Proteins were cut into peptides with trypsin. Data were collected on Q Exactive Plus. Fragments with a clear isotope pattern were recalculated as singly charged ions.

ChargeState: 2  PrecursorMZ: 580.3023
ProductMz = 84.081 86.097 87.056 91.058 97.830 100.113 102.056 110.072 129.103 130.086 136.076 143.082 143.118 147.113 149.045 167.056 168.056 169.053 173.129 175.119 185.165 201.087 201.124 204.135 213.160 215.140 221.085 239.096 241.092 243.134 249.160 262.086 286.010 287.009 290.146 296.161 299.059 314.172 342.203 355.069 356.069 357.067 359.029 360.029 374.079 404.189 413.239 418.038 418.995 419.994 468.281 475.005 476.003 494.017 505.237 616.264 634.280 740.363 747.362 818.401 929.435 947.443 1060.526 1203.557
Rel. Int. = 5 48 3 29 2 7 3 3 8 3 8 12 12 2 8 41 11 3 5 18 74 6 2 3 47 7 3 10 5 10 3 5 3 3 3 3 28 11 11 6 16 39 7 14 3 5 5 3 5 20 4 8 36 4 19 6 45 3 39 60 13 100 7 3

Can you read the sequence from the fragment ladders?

The neutral mass of the precursor (m/z 580.3023, 2+) is 1158.590 Da.

y ladder, read from the C-terminal end, beginning with water plus a proton (19.018):
y1 175.119: +156.101 = R
y2 290.146: +115.027 = D
y3 404.189: +114.043 = N
y4 505.237: +101.048 = T
y5 634.280: +129.043 = E
y6 747.362: +113.082 = L/I
y7 818.401: +71.039 = A
y8 947.443: +129.042 = E
y9 1060.526: +113.083 = L/I
MH+ - last y ion: 99.07 = V

The b series goes from the N-terminus, and its starting value is a proton (1.007):
b2 213.160: +212.153 = maybe L/I + V; order not shown
b3 342.203: +129.043 = E
b4 413.239: +71.036 = A

Match = VLEALETNDR, mass (calc.) = 1158.588 Da. These steps cannot tell L from I.

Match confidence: 0.99
Interpreted peaks: 175.12 is y(1) | 290.15 is y(2) | 404.19 is y(3) | 505.24 is y(4) | 634.28 is y(5) | 747.36 is y(6) | 818.40 is y(7) | 947.44 is y(8) | 1060.53 is y(9) | 213.16 is b(2) | 342.20 is b(3) | 413.24 is b(4) | 616.26 is y(5)-H2O | 929.44 is y(8)-H2O | 185.17 is a(2) | 201.09 is EA internal | 215.14 is LE-CO internal | 243.13 is LE internal | 296.16 is LEA-H2O internal | 314.17 is LEA internal | 86.10 is imm(L/I) | 87.06 is imm(N) | 102.06 is imm(E)